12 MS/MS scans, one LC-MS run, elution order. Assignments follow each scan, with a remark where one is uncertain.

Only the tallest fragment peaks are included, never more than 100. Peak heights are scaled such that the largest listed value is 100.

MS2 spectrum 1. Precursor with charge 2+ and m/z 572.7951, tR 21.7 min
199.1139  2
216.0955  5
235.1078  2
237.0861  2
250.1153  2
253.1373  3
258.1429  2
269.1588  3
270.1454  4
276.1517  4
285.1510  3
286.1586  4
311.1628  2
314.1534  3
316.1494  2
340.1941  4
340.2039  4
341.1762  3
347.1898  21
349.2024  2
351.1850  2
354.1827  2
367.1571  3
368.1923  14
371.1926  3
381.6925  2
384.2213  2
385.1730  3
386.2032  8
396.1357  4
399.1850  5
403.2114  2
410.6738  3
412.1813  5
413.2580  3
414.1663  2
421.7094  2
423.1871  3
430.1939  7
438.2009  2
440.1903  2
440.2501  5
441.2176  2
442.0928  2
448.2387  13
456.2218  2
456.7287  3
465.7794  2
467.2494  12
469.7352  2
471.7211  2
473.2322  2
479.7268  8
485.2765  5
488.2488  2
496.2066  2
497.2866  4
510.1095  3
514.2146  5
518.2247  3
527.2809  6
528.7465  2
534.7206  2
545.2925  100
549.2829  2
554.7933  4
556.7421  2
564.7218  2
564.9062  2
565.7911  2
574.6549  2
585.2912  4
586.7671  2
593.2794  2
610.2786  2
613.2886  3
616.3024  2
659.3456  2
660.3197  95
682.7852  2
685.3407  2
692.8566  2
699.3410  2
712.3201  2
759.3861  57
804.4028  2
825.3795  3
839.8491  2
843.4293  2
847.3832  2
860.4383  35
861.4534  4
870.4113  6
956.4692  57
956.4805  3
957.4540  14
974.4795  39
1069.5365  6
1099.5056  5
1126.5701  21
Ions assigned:
* 276.1517 = y2 +EK
* 347.1898 = y3 +A
* 448.2387 = y4 +T
* 545.2925 = y5 +P
* 660.3197 = y6 +D
* 759.3861 = y7 +V
* 860.4383 = y8 +T
* 974.4795 = y9 +N
* 285.1510 = b3 +GIN
* 386.2032 = b4 +T
* 485.2765 = b5 +V
* 258.1429 = y2-H2O
* 527.2809 = y5-H2O
* 371.1926 = y7-H2O^2+
* 421.7094 = y8-H2O^2+
* 956.4692 = y9-H2O
* 957.4540 = y9-NH3
* 1069.5365 = y10-H2O
* 368.1923 = b4-H2O
* 216.0955 = NT internal
* 270.1454 = PTA internal
* 316.1494 = TVD internal
* 385.1730 = DPTA internal
* 399.1850 = PTAE internal
* 430.1939 = NTVD internal
Best match: GINTVDPTAEK
P(correct): 0.99
Chemical formula: C48H81N13O19 | Cleavages seen: 8 of 10 | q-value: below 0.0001

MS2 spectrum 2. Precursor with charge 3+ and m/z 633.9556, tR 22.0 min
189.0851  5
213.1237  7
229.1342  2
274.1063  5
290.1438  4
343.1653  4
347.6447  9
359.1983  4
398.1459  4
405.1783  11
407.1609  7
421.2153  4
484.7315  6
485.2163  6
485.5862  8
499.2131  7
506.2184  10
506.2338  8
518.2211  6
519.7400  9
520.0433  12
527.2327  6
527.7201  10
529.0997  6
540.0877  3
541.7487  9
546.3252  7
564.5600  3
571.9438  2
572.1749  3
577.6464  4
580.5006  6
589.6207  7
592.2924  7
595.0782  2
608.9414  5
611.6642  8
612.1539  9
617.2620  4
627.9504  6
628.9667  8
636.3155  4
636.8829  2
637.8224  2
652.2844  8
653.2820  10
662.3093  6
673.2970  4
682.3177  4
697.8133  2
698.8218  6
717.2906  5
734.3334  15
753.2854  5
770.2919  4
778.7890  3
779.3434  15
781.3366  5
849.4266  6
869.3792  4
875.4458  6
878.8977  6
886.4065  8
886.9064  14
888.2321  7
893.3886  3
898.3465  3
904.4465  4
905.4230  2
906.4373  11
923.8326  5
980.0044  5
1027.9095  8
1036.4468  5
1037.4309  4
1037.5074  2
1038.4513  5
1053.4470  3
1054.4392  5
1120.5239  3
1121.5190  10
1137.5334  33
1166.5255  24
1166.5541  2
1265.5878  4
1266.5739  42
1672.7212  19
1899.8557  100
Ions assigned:
* 290.1438 = y2 +DR
* 405.1783 = y3 +D
* 734.3334 = y6 +VET
* 904.4465 = y8 +GL
* 1120.5239 = y10 +SE
* 779.3434 = y13^2+ +YHH
* 1672.7212 = y14 +D
* 886.4065 = y15^2+ +V
* 343.1653 = b4
* 506.2184 = b5 +Y
* 1053.4470 = b10
* 527.2327 = b10^2+
* 1166.5255 = b11 +L
* 1265.5878 = b12 +V
* 697.8133 = b13^2+ +E
* 617.2620 = y5-H2O
* 717.2906 = y6-NH3
* 518.2211 = b10-H2O^2+
* 627.9504 = precursor-H2O^3+
* 1899.8557 = precursor
* 274.1063 = SEG internal
* 886.9064 = y15^2+ isotope
Best match: GAVDYHHSEGLVETDDR
P(correct): 0.99
Chemical formula: C79H118N24O31 | Cleavages seen: 12 of 16 | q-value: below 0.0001

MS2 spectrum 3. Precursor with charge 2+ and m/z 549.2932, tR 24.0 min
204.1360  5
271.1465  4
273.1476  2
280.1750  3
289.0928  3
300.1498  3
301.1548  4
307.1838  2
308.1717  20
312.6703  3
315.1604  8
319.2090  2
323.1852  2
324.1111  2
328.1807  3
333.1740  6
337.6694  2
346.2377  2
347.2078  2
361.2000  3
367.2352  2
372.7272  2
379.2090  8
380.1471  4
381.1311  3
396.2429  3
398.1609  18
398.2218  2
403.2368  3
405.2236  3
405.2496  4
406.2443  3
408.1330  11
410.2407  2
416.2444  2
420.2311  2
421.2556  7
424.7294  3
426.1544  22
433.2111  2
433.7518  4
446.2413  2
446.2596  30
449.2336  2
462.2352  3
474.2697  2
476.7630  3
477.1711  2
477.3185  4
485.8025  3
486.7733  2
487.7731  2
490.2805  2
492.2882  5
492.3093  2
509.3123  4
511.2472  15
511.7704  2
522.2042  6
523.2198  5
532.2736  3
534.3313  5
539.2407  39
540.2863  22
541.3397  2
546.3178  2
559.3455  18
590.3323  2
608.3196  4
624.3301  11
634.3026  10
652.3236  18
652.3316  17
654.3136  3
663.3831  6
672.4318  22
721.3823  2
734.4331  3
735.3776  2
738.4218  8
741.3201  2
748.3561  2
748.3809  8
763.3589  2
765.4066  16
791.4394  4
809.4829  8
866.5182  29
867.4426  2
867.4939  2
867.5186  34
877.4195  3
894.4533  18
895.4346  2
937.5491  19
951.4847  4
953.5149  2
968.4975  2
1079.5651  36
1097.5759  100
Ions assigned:
* 204.1360 = y2 +GK
* 333.1740 = y3 +E
* 446.2596 = y4 +L
* 559.3455 = y5 +L
* 280.1750 = y5^2+
* 672.4318 = y6 +L
* 809.4829 = y7 +H
* 405.2496 = y7^2+
* 866.5182 = y8 +G
* 433.7518 = y8^2+
* 937.5491 = y9 +A
* 289.0928 = b3 +C(+57.02)AG
* 426.1544 = b4 +H
* 539.2407 = b5 +L
* 652.3236 = b6 +L
* 765.4066 = b7 +L
* 894.4533 = b8 +E
* 951.4847 = b9 +G
* 315.1604 = y3-H2O
* 541.3397 = y5-H2O
* 396.2429 = y7-H2O^2+
* 634.3026 = b6-H2O
* 398.1609 = a4
* 511.2472 = a5
* 624.3301 = a6
* 540.2863 = precursor-H2O^2+
* 1097.5759 = precursor
* 308.1717 = GHL internal
* 379.2090 = AGHL internal
* 421.2556 = GHLL internal
* 477.3185 = HLLL internal
Best match: C(+57.02)AGHLLLEGK
P(correct): 0.99
Chemical formula: C47H80N14O14S | Cleavages seen: 9 of 9 | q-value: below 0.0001

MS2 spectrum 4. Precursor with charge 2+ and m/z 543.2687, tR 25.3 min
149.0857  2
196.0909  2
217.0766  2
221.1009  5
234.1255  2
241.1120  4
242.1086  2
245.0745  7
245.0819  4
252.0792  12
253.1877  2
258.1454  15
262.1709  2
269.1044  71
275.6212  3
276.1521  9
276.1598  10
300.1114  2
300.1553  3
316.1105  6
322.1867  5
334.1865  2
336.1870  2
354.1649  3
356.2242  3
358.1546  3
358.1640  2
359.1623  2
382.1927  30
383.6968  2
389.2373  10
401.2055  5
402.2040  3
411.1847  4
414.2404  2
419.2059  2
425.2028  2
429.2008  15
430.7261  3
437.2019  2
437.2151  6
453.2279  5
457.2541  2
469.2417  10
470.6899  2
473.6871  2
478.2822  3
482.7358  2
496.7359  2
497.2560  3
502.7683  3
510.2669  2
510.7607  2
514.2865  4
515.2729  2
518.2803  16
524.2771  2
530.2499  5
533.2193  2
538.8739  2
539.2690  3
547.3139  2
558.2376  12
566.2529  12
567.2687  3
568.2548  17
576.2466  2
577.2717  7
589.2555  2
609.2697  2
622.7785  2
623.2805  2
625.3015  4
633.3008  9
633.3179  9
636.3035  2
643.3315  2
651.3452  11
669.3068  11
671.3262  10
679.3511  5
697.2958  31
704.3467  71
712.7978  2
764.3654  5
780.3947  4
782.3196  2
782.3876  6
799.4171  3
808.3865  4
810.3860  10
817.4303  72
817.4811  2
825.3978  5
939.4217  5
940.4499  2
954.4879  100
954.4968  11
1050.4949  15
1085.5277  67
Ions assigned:
* 276.1521 = y2 +EK
* 389.2373 = y3 +L
* 518.2803 = y4 +E
* 633.3008 = y5 +D
* 704.3467 = y6 +A
* 817.4303 = y7 +L
* 954.4879 = y8 +H
* 269.1044 = b2 +MH
* 382.1927 = b3 +L
* 453.2279 = b4 +A
* 568.2548 = b5 +D
* 697.2958 = b6 +E
* 810.3860 = b7 +L
* 939.4217 = b8 +E
* 258.1454 = y2-H2O
* 799.4171 = y7-H2O
* 469.2417 = y8-NH3^2+
* 275.6212 = b5-H2O^2+
* 241.1120 = a2
* 782.3876 = a7
* 1085.5277 = precursor
* 245.0745 = DE internal
* 300.1553 = LAD internal
* 316.1105 = ADE internal
* 322.1867 = HLA internal
* 437.2151 = HLAD internal
Best match: MHLADELEK
P(correct): 0.99
Chemical formula: C46H76N12O16S | Cleavages seen: 8 of 8 | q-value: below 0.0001

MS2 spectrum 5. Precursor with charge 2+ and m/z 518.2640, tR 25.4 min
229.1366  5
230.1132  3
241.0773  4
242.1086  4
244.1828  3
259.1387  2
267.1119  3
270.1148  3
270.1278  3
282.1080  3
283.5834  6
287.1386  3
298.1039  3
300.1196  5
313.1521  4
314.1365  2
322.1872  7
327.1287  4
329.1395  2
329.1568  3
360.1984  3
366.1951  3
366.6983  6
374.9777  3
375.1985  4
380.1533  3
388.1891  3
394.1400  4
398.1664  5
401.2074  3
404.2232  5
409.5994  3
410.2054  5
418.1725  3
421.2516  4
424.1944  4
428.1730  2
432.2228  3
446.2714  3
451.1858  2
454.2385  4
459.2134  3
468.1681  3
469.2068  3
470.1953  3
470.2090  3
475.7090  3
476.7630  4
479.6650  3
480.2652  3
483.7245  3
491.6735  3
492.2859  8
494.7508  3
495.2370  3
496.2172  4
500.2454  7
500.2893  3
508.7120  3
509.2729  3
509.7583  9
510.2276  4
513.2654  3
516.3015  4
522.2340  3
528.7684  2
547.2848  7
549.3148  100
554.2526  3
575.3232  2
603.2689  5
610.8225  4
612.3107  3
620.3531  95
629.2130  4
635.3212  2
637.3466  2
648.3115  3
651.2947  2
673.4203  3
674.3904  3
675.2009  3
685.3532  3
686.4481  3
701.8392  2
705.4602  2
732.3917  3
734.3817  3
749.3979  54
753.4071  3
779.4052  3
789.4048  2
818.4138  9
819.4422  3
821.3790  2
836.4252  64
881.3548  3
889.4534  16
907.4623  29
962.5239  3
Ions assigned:
* 322.1872 = y2 +FR
* 421.2516 = y3 +V
* 492.2859 = y4 +A
* 549.3148 = y5 +G
* 620.3531 = y6 +A
* 749.3979 = y7 +E
* 375.1985 = y7^2+
* 836.4252 = y8 +S
* 907.4623 = y9 +A
* 454.2385 = y9^2+
* 287.1386 = b4
* 404.2232 = y3-NH3
* 366.1951 = y7-H2O^2+
* 818.4138 = y8-H2O
* 410.2054 = y8-NH3^2+
* 889.4534 = y9-H2O
* 398.1664 = b5-H2O
* 469.2068 = b6-H2O
* 259.1387 = a4
* 509.7583 = precursor-NH3^2+
* 230.1132 = AAS internal
Best match: GAASEAGAVFR
P(correct): 0.99
Chemical formula: C44H70N14O15 | Cleavages seen: 8 of 10 | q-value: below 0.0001

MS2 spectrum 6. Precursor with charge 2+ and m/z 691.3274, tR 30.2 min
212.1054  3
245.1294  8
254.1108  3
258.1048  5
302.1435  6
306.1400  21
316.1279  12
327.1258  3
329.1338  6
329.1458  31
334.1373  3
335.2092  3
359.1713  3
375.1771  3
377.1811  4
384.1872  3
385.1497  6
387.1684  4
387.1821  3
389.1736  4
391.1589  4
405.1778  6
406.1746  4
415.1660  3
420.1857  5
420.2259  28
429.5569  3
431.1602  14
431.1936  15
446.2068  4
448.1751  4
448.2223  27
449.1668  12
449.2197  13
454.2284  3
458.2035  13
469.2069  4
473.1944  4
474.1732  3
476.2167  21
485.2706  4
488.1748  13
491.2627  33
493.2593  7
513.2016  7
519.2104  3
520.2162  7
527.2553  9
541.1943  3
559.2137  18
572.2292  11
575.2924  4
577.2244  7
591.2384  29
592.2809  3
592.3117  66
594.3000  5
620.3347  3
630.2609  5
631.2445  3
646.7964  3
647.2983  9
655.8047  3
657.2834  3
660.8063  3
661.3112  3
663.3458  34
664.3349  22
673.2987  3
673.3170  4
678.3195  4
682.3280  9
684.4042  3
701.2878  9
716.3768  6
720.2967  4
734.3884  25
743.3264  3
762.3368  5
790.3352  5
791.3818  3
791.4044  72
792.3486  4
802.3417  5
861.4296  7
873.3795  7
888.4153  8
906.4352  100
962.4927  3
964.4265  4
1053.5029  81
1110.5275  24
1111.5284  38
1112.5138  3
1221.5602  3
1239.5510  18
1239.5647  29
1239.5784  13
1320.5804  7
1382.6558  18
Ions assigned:
* 420.2259 = y3 +LC(+57.02)K
* 491.2627 = y4 +A
* 592.3117 = y5 +T
* 663.3458 = y6 +A
* 734.3884 = y7 +A
* 791.4044 = y8 +G
* 906.4352 = y9 +D
* 1053.5029 = y10 +F
* 527.2553 = y10^2+
* 1110.5275 = y11 +G
* 1239.5647 = y12 +E
* 655.8047 = y13^2+ +A
* 329.1458 = b4
* 476.2167 = b5 +F
* 591.2384 = b6 +D
* 790.3352 = b9 +GAA
* 575.2924 = y5-NH3
* 716.3768 = y7-H2O
* 888.4153 = y9-H2O
* 1221.5602 = y12-H2O
* 646.7964 = y13-H2O^2+
* 647.2983 = y13-NH3^2+
* 254.1108 = b3-H2O
* 458.2035 = b5-H2O
* 630.2609 = b7-H2O
* 701.2878 = b8-H2O
* 873.3795 = b10-H2O
* 762.3368 = a9
* 682.3280 = precursor-H2O^2+
* 316.1279 = EGF-H2O internal
* 334.1373 = EGF internal
* 391.1589 = FDGA internal
* 405.1778 = AEGF internal
* 446.2068 = TALC(+57.02) internal
* 449.1668 = EGFD internal
Best match: AAEGFDGAATALC(+57.02)K
P(correct): 0.99
Chemical formula: C58H92N16O21S | Cleavages seen: 11 of 13 | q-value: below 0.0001

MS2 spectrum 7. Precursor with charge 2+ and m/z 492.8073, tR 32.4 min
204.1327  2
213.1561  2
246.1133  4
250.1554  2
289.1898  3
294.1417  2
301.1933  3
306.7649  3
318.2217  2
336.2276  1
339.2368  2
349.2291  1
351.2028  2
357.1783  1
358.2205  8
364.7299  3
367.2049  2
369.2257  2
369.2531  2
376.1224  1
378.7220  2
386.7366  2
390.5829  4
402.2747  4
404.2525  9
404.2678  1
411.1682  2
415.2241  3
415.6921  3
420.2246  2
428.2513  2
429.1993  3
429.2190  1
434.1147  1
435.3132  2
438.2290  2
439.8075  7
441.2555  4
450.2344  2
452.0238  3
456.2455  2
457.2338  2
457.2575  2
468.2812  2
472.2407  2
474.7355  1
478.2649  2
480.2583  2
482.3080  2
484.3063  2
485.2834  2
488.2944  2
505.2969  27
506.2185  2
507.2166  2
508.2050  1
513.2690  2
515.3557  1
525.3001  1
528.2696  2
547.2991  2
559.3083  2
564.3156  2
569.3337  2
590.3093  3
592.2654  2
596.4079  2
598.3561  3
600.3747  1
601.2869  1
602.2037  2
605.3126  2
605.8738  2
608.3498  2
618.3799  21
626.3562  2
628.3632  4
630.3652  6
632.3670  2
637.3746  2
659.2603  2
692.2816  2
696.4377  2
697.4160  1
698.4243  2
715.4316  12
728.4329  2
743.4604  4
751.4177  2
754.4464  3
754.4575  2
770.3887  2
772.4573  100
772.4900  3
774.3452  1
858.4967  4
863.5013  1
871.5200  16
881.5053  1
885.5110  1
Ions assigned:
* 404.2525 = y4
* 505.2969 = y5 +T
* 618.3799 = y6 +I
* 715.4316 = y7 +P
* 358.2205 = y7^2+
* 772.4573 = y8 +G
* 386.7366 = y8^2+
* 871.5200 = y9 +V
* 213.1561 = b2 +LV
* 600.3747 = y6-H2O
* 697.4160 = y7-H2O
* 754.4464 = y8-H2O
* 349.2291 = b4-H2O
* 456.2455 = PITSG internal
Best match: LVGPITSGLK
P(correct): 0.99
Chemical formula: C45H81N11O13 | Cleavages seen: 6 of 9 | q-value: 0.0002

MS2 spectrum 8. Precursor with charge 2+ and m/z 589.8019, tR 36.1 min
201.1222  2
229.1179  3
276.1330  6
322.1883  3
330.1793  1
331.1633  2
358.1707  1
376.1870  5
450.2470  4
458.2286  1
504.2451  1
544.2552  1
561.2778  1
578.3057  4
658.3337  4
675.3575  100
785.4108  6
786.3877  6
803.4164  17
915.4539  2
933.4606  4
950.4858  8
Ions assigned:
* 322.1883 = y2 +FR
* 450.2470 = y3 +Q
* 578.3057 = y4 +Q
* 675.3575 = y5 +P
* 803.4164 = y6 +Q
* 950.4858 = y7 +F
* 229.1179 = b2 +DL
* 376.1870 = b3 +F
* 504.2451 = b4 +Q
* 561.2778 = y4-NH3
* 658.3337 = y5-NH3
* 786.3877 = y6-NH3
* 933.4606 = y7-NH3
* 201.1222 = a2
* 276.1330 = FQ internal
Best match: DLFQPQQFR
P(correct): 0.99
Chemical formula: C54H79N15O15 | Cleavages seen: 6 of 8 | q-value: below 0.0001

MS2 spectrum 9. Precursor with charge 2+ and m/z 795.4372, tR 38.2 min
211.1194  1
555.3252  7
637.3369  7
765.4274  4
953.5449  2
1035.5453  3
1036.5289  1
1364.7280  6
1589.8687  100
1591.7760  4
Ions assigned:
* 637.3369 = y5
* 1035.5453 = y9
* 555.3252 = b5
* 953.5449 = b9
* 211.1194 = b2-NH3
* 1589.8687 = precursor
Best match: ARVLDVLADEGYIR
P(correct): 0.60

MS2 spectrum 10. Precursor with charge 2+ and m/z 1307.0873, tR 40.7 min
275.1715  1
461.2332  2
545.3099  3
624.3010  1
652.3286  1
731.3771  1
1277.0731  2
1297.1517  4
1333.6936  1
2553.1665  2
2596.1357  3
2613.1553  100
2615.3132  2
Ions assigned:
* 275.1715 = y3 +AGK
* 461.2332 = y5 +AD
* 624.3010 = y6 +Y
* 545.3099 = b5
* 731.3771 = b7 +AD
* 2613.1553 = precursor
Best match: IGFQVADNGFSQYDEGFNYADAGK
P(correct): 0.60

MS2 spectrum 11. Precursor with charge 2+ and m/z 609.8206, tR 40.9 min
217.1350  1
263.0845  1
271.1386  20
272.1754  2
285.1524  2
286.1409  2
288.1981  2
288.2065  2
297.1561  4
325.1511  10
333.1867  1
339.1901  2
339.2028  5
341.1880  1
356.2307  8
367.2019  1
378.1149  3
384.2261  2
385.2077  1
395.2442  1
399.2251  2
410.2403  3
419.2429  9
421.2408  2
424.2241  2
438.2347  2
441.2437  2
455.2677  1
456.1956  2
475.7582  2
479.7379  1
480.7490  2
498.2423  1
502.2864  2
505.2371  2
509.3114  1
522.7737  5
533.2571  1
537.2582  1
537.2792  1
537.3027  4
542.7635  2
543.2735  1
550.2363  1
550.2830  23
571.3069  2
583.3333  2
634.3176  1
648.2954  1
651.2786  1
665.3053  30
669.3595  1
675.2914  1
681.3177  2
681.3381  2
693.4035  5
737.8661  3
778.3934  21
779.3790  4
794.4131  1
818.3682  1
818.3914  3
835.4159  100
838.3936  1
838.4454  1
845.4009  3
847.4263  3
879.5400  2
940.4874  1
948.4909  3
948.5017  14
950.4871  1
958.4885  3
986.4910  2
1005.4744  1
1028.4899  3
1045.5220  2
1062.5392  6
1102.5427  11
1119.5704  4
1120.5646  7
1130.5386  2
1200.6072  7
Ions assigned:
* 288.2065 = y2 +LR
* 419.2429 = y3 +M
* 550.2830 = y4 +M
* 665.3053 = y5 +D
* 778.3934 = y6 +L
* 835.4159 = y7 +G
* 948.5017 = y8 +L
* 1062.5392 = y9 +N
* 1119.5704 = y10 +G
* 271.1386 = b3 +VGN
* 384.2261 = b4 +L
* 441.2437 = b5 +G
* 669.3595 = b7 +LD
* 533.2571 = y4-NH3
* 648.2954 = y5-NH3
* 818.3914 = y7-NH3
* 1045.5220 = y9-NH3
* 522.7737 = y9-H2O^2+
* 1102.5427 = y10-NH3
* 367.2019 = b4-NH3
* 424.2241 = b5-NH3
* 537.3027 = b6-NH3
* 356.2307 = a4
* 286.1409 = GLD internal
* 378.1149 = DMM internal
* 399.2251 = LGLD internal
Best match: VGNLGLDMMLR
P(correct): 0.99
Chemical formula: C51H91N15O15S2 | Cleavages seen: 9 of 10 | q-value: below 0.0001

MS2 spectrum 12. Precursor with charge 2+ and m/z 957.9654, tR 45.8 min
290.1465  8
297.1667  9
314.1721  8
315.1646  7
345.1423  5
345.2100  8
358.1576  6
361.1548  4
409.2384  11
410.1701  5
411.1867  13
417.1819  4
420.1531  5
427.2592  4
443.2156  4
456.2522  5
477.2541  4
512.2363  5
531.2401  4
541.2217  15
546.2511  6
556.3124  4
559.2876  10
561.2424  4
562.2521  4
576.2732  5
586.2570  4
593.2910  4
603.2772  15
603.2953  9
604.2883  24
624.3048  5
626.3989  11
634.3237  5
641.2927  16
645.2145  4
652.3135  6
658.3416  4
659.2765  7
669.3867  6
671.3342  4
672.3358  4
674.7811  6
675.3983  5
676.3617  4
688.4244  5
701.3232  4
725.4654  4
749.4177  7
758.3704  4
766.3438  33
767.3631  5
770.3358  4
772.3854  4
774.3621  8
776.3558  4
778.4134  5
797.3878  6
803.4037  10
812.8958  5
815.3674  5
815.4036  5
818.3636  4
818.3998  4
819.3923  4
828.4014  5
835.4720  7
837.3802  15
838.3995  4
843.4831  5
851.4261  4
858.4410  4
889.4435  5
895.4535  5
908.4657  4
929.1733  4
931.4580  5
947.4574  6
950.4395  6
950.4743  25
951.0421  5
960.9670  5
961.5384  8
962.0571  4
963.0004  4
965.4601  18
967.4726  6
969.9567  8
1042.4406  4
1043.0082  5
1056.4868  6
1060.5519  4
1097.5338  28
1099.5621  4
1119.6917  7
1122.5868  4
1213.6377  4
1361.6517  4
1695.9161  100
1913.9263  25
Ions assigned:
* 290.1465 = y2 +DR
* 603.2772 = y5 +GQQ
* 766.3438 = y6 +Y
* 837.3802 = y7 +A
* 950.4743 = y8 +L
* 1097.5338 = y9 +F
* 314.1721 = b3 +ELA
* 427.2592 = b4 +L
* 671.3342 = b6 +ED
* 818.3998 = b7 +F
* 965.4601 = b8 +F
* 586.2570 = y5-NH3
* 828.4014 = y14-NH3^2+
* 409.2384 = b4-H2O
* 947.4574 = b8-H2O
* 1060.5519 = b9-H2O
* 410.1701 = DFF internal
Best match: ELALEDFFLAYGQQDR
P(correct): 0.99
Chemical formula: C87H127N21O28 | Cleavages seen: 9 of 15 | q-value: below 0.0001

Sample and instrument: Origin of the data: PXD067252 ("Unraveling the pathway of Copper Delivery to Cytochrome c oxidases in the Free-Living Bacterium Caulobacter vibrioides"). The sample material stems from Caulobacter vibrioides NA1000. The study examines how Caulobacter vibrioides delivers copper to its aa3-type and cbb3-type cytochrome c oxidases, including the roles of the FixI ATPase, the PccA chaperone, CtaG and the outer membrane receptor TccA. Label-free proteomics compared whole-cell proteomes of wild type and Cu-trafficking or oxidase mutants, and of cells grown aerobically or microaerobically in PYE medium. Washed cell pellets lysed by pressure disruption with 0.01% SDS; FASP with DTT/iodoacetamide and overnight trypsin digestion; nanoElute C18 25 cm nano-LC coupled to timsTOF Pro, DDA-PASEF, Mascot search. Proteins were proteolysed with trypsin. Acquired on timsTOF Pro.